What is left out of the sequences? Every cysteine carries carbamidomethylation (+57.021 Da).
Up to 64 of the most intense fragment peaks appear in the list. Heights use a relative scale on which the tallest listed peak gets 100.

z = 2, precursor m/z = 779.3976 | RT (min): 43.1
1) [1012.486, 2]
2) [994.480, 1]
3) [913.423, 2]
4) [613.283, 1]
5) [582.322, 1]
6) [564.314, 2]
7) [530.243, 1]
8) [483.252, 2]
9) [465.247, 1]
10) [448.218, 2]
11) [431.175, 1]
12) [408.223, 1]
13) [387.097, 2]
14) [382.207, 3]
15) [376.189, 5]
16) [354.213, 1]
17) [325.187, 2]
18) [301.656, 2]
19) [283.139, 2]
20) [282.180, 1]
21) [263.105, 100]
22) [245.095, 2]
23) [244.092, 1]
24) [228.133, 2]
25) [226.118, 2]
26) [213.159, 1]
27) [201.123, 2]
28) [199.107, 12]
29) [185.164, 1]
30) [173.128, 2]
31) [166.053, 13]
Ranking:
1. GPQVTVDSEVVALPM(ox) - probable, 95%
Modified residues: oxidation on M15
Formula: C67H112N16O24S
Share of listed intensity explained: 92%
Bond coverage: 9 of 14
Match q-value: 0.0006
Source protein: Mucin-2 (Fcgbpl1, E9PVG8)
Protein positions: 2100-2114
Taxon: Mus musculus
Measured neutral mass: 1556.781 Da
Peptide ends: one end was not made by the enzyme
Stretches of unproven order: G1-Q3, D7-E9, V11-A12
Annotated peaks:
263.105  y2
166.053  y1
199.107  y2-CH4SO
376.189  y3
382.207  b4
283.139  b3
226.118  internal PQ
1012.486  b10
325.187  internal PQV
913.423  b9
173.128  internal VT-CO
564.314  b6-H2O
483.252  b5
201.123  internal VT
228.133  internal QV
245.095  y2-H2O
465.247  b5-H2O
354.213  a4
282.180  internal ALP
582.322  b6
994.480  b10-H2O
431.175  internal VDSE

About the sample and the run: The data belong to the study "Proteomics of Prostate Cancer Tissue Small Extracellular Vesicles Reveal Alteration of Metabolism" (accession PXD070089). Sample organism: Mus musculus. Recorded for this sample: material: prostate tissue small extracellular vesicles; extract: ultracentrifugation with iodixanol density cushion. Peptides were generated by digestion with trypsin. Setup: Q Exactive HF, HCD.